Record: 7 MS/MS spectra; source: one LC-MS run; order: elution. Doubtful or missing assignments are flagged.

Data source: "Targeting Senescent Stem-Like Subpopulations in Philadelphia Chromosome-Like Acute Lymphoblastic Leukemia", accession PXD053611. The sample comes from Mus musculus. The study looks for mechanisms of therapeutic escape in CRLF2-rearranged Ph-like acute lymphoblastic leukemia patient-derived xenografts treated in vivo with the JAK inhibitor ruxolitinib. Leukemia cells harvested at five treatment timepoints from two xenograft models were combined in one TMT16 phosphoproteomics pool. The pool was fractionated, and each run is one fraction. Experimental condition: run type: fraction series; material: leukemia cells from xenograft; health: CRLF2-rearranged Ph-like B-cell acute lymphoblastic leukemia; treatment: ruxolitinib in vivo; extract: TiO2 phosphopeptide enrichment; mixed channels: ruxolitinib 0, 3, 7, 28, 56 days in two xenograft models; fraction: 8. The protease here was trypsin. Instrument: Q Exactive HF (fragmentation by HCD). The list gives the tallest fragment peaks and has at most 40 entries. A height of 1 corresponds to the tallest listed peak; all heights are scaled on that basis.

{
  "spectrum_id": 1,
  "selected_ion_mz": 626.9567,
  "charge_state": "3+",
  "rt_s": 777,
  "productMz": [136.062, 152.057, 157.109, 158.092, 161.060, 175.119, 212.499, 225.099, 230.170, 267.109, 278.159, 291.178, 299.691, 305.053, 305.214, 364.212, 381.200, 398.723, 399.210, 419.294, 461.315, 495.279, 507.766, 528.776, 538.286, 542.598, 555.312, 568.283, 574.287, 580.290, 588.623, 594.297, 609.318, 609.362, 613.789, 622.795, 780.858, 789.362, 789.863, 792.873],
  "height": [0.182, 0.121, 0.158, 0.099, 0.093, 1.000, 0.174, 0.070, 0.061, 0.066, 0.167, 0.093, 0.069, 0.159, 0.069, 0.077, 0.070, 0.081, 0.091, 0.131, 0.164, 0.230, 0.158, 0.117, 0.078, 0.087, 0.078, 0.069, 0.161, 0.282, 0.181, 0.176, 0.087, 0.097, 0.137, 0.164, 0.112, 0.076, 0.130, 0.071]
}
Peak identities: [(175.119, "y1 +R"), (555.312, "y4 +SHR"), (278.159, "y4²⁺"), (461.315, "b1 +(+304.21)-R"), (299.691, "b2²⁺ +H"), (364.212, "b3²⁺ +E"), (157.109, "y1-H2O"), (158.092, "y1-NH3"), (538.286, "y4-NH3"), (291.178, "b2-NH3²⁺"), (398.723, "b4-H3PO4²⁺"), (613.789, "b8-H3PO4²⁺"), (594.297, "parent-H3PO4³⁺"), (381.200, "internal SHR"), (305.214, "tag ion")]
Hits:
  (+304.21)-RHES(+79.97)EEGDSHRR [secure]
Calculated monoisotopic mass: 1877.8454 Da | Explained intensity: 44%

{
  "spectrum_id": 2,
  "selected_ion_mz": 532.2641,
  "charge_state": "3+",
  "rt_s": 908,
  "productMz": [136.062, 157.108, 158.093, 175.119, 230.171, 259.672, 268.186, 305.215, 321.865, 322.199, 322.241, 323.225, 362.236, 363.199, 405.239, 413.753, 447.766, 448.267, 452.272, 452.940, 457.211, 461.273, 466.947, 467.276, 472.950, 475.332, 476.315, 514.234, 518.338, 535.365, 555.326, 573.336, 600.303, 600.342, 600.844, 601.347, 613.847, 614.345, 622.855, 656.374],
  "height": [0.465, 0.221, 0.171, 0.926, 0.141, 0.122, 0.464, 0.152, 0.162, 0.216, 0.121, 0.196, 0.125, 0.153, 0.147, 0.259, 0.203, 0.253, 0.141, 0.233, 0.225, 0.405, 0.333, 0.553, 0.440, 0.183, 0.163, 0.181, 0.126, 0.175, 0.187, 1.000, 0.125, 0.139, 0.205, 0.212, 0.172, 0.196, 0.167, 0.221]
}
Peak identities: [(175.119, "y1 +R"), (363.199, "y3 +TS"), (573.336, "y5 +PL"), (362.236, "b1 +(+304.21)-G"), (518.338, "b2 +R"), (259.672, "b2²⁺"), (157.108, "y1-H2O"), (158.093, "y1-NH3"), (555.326, "y5-H2O"), (656.374, "y6-H3PO4"), (305.215, "tag ion")]
Hits:
  (+304.21)-GRS(+79.97)RT(+79.97)PLTSR [probable]
Calculated monoisotopic mass: 1593.7714 Da | Explained intensity: 33%

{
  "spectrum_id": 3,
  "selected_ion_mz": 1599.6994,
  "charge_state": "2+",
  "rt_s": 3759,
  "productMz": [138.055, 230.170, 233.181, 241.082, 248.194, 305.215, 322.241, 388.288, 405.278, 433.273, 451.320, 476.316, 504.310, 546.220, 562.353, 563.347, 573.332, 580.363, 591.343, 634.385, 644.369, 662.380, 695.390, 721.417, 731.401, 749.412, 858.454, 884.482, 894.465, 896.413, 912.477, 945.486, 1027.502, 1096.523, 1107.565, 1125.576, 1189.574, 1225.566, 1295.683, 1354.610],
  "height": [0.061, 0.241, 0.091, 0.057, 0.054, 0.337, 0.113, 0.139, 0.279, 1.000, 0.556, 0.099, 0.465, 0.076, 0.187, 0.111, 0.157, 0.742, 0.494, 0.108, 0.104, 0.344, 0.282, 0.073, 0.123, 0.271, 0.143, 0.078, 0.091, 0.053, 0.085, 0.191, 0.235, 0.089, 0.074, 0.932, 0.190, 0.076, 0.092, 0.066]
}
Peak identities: [(451.320, "y1 +K(+304.21)"), (580.363, "y2 +E"), (695.390, "y3 +D"), (858.454, "y4 +Y"), (945.486, "y5 +S"), (1189.574, "y7 +PM(+15.99)"), (433.273, "b1 +(+304.21)-Q"), (504.310, "b2 +A"), (591.343, "b3 +S"), (662.380, "b4 +A"), (749.412, "b5 +S"), (912.477, "b6 +Y"), (1027.502, "b7 +D"), (562.353, "y2-H2O"), (1125.576, "y7-CH4SO"), (1295.683, "y9-CH4SO"), (573.332, "b3-H2O"), (644.369, "b4-H2O"), (731.401, "b5-H2O"), (894.465, "b6-H2O"), (1096.523, "b8-H3PO4"), (1225.566, "b9-H3PO4"), (1354.610, "b10-H3PO4"), (405.278, "a1"), (476.316, "a2"), (563.347, "a3"), (634.385, "a4"), (721.417, "a5"), (884.482, "a6"), (305.215, "tag ion")]
Hits:
  (+304.21)-QASASYDS(+79.97)EEEEEGLPM(+15.99)SYDEK(+304.21) [secure]
Calculated monoisotopic mass: 3197.3769 Da | Explained intensity: 89%

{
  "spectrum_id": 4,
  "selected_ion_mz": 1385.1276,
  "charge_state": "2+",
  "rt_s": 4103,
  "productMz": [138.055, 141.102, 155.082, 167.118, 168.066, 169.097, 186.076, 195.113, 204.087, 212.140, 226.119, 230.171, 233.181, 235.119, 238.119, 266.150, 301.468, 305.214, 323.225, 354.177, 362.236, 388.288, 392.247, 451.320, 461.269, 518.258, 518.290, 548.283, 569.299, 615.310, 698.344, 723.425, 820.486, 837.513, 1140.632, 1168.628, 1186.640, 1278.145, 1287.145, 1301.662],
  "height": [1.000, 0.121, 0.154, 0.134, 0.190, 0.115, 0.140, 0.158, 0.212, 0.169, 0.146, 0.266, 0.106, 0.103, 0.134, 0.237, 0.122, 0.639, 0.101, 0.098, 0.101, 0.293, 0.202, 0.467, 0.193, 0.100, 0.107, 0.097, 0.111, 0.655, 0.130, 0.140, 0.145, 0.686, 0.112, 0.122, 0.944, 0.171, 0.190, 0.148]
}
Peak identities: [(451.320, "y1 +K(+304.21)"), (837.513, "y4 +RET"), (1186.640, "y7 +FSD"), (1301.662, "y8 +D"), (392.247, "b1 +(+304.21)-S"), (820.486, "y4-NH3"), (1168.628, "y7-H2O"), (461.269, "b2-H3PO4"), (518.290, "b3-H3PO4"), (305.214, "tag ion")]
Hits:
  (+304.21)-SS(+79.97)GS(+79.97)ETEQVVDFSDRETK(+304.21) [uncertain]
  (+304.21)-SS(+79.97)GSET(+79.97)EQVVDFSDRETK(+304.21) [outside chance]
  (+304.21)-SSGS(+79.97)ET(+79.97)EQVVDFSDRETK(+304.21) [outside chance]

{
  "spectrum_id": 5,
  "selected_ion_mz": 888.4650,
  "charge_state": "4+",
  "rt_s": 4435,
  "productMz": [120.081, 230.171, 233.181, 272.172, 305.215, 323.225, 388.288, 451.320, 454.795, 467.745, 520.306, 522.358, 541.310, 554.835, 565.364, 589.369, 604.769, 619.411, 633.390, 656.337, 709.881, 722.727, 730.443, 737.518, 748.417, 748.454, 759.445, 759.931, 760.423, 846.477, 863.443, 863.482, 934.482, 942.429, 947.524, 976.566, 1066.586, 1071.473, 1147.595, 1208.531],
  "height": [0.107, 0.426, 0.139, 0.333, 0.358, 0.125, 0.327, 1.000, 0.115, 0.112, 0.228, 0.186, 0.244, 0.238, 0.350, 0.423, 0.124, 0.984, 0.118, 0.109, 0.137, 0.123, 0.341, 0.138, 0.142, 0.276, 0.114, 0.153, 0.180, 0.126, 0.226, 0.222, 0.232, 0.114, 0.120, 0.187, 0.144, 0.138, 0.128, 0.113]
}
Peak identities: [(451.320, "y1 +K(+304.21)"), (565.364, "y2 +N"), (759.445, "y4 +GH"), (846.477, "y5 +S"), (947.524, "y6 +T"), (737.518, "b1 +(+304.21)-K(+304.21)"), (589.369, "b5-H3PO4²⁺"), (759.931, "b8-H3PO4²⁺"), (1066.586, "b14-H3PO4²⁺"), (120.081, "imm(F)"), (305.215, "tag ion")]
Hits:
  (+304.21)-K(+304.21)RSQS(+79.97)PEDLSGVQEVFQTSGHNK(+304.21) [favoured]
  (+304.21)-K(+304.21)RS(+79.97)QSPEDLSGVQEVFQTSGHNK(+304.21) [outside chance]

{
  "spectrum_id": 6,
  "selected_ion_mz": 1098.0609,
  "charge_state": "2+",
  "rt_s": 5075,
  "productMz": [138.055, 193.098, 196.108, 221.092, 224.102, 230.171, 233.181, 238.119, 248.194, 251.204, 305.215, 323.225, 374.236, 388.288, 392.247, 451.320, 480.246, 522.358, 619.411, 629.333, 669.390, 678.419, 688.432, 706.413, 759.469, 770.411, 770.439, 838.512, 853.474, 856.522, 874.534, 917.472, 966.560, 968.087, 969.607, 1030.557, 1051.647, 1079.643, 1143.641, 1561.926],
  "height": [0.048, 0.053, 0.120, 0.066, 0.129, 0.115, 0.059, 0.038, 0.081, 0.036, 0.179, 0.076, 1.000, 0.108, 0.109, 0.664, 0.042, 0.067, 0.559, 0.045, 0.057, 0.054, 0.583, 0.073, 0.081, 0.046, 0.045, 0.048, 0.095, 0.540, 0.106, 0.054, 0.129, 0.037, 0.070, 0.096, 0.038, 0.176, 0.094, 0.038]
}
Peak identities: [(451.320, "y1 +K(+304.21)"), (522.358, "y2 +A"), (619.411, "y3 +P"), (688.432, "y4-H3PO4"), (759.469, "y5-H3PO4"), (856.522, "y6-H3PO4"), (969.607, "y7-H3PO4"), (669.390, "b4-H3PO4"), (770.439, "b5-H3PO4"), (917.472, "b6-H3PO4"), (1030.557, "b7-H3PO4"), (1143.641, "b8-H3PO4"), (305.215, "tag ion")]
Hits:
  (+304.21)-S(+79.97)PPTTM(+15.99)LLPAS(+79.97)PAK(+304.21) [uncertain]
  (+304.21)-SPPT(+79.97)TM(+15.99)LLPAS(+79.97)PAK(+304.21) [outside chance]
  (+304.21)-SPPTT(+79.97)M(+15.99)LLPAS(+79.97)PAK(+304.21) [outside chance]

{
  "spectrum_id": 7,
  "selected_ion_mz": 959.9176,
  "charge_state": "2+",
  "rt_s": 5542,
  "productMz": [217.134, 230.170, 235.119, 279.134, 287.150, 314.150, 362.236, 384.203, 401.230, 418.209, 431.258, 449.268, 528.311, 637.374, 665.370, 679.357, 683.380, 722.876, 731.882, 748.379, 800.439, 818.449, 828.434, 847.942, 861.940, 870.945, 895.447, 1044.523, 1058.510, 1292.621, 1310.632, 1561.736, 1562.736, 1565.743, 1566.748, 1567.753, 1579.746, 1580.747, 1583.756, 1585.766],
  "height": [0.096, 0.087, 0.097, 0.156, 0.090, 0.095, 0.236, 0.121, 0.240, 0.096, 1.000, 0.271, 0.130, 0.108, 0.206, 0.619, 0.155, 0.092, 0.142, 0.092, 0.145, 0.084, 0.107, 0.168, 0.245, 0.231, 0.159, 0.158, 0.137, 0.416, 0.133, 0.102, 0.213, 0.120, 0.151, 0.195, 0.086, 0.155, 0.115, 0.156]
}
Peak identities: [(279.134, "y2 +PY"), (679.357, "y5 +PFR"), (362.236, "b1 +(+304.21)-G"), (418.209, "y3-NH3"), (748.379, "y6-H3PO4"), (895.447, "y7-H3PO4"), (1058.510, "y8-H3PO4"), (1292.621, "y10-H3PO4"), (431.258, "b2-H3PO4"), (528.311, "b3-H3PO4"), (665.370, "b4-H3PO4"), (828.434, "b5-H3PO4"), (235.119, "internal PH"), (401.230, "internal PFR")]
Hits:
  (+304.21)-GS(+79.97)PHYFS(+79.97)PFRPY [secure]
Calculated monoisotopic mass: 1917.8177 Da | Explained intensity: 50%